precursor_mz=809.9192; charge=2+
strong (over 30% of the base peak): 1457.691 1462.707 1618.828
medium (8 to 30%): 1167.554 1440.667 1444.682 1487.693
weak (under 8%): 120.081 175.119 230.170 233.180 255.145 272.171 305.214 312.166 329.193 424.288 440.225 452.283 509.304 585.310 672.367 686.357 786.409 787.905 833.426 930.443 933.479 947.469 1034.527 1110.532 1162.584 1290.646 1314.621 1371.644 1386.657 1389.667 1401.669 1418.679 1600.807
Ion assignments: {"y(1) +R": 175.119, "y(2) +P": 272.171, "y(3) +G": 329.193, "y(5) +QQ": 585.310, "y(6) +T": 686.357, "y(7) +F": 833.426, "y(8) +N": 947.469, "y(9) +Y": 1110.532, "y(10) +G": 1167.554, "b(1) +(+304.21)-F": 452.283, "b(2) +G": 509.304, "b(3) +Y": 672.367, "b(4) +N": 786.409, "b(5) +F": 933.479, "b(6) +T": 1034.527, "b(7) +Q": 1162.584, "b(8) +Q": 1290.646, "y(2)-NH3": 255.145, "y(3)-NH3": 312.166, "y(4)-NH3": 440.225, "y(8)-NH3": 930.443, "a(1)": 424.288, "precursor": 1618.828, "immonium F": 120.081, "tag ion": 305.214}
Best match: (+304.21)-FGYNFTQQGPR
Conf.: very high, 99%
Molecular formula: C68[13C]7H108N18[15N]2O20
Theoretical neutral mass: 1617.8224 Da
Precursor error: +0.9 ppm
Intensity explained: 40%
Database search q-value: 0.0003
Source protein: Tropomodulin-1 isoform X2 (TMOD1, A0A9F5JAH7)
Location: 314-324
Neutral mass: 1617.824 Da
Order taken from the database: none

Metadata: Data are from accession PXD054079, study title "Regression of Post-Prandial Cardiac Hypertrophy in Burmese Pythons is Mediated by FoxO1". Sample from Python bivittatus. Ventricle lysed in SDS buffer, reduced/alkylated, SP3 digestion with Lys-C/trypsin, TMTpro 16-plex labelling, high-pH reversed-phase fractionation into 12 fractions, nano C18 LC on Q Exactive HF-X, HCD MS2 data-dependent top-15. Sample details: material: heart ventricle tissue; mixed: pooled feeding timepoints (TMT multiplex). Digestion of the proteins employed trypsin. MS used: Q Exactive HF-X. Note that fragments of known charge are reported as if singly charged.